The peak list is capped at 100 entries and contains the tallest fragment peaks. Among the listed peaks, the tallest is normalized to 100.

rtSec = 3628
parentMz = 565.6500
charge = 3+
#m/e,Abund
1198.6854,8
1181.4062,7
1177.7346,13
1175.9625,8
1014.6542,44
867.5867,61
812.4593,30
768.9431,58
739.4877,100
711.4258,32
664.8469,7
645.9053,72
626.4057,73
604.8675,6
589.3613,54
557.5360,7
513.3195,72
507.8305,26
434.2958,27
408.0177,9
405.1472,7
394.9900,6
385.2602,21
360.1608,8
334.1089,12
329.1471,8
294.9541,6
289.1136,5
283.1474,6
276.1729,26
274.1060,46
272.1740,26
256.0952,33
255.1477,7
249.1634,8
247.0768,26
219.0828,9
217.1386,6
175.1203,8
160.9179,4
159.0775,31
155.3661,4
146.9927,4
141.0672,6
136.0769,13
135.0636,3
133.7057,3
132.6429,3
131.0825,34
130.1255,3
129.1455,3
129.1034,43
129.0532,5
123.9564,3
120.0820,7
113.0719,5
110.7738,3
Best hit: ASDMLYFKRLIQIP, probability 90%
Formula: C79H127N19O20S
Theoretical neutral mass: 1693.9225 Da
Precursor error: +3.3 ppm
Bonds covered: 8 of 13
Protein's organism: Homo sapiens
Residues the ladder does not order: R9-P14
What each peak is:
739.49  y6
867.59  y7
434.30  y7(2+)
1014.65  y8
507.83  y8(2+)
589.36  y9(2+)
645.91  y10(2+)
711.43  y11(2+)
768.94  y12(2+)
812.46  y13(2+)
159.08  b2
274.11  b3
405.15  b4
141.07  b2-H2O
256.10  b3-H2O
131.08  a2
219.08  int(DM-CO)
247.08  int(DM)
276.17  int(FK)
334.11  int(SDM)
360.16  int(DML)
120.08  immonium F
136.08  immonium Y

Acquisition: Organism: Homo sapiens. MS2 fragmentation method: HCD.